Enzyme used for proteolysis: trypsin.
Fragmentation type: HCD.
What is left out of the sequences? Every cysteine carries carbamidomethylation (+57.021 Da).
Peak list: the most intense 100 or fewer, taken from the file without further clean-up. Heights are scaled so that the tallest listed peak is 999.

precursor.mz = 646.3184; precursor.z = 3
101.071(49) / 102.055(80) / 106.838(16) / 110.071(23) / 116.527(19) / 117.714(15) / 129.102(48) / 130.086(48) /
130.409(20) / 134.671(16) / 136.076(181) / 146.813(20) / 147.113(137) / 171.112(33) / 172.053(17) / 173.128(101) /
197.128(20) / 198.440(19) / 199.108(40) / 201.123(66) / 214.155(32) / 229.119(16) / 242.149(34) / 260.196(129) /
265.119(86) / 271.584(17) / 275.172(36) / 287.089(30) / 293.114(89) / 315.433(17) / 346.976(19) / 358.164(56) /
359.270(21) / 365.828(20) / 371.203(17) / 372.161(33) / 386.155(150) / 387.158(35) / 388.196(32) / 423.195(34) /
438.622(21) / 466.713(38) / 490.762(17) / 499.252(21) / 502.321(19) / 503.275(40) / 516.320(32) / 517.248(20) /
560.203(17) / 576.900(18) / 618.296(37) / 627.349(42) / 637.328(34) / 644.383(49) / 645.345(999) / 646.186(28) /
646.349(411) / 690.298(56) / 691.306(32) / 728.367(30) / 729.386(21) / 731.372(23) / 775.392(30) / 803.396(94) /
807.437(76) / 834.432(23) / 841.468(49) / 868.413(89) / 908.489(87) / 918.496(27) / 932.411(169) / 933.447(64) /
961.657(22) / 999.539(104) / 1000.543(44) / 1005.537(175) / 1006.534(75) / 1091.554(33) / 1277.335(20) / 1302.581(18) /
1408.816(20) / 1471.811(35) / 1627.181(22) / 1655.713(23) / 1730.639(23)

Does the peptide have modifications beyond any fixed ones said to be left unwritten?
Yes, modified as follows: oxidation on M3.

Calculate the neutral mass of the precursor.
1935.933 Da = 3 × (m/z − 1.00728).

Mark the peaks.
y1 +K (147.113), y2 +Q (275.172), y4 +QL (516.320), y5 +Q (644.383), y6 +Y (807.437), y7 +T (908.489), y8 +P (1005.537), y8++ (503.275), b6 (690.298), b8 +LE (932.411), b8++ (466.713), y1-H2O (129.102), y1-NH3 (130.086), y5-NH3 (627.349), y14-NH3++ (868.413), internal-PTYQQL (731.372), Q immonium (101.071), E immonium (102.055), Y immonium (136.076), b6 13C (691.306), y8 13C (1006.534)

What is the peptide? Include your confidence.
SPM[Oxidation]RDSLEPTYQQLQK
Probability correct: 99%

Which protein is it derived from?
Tetratricopeptide repeat protein 28 (TTC28, Q96AY4), residues 173 to 188.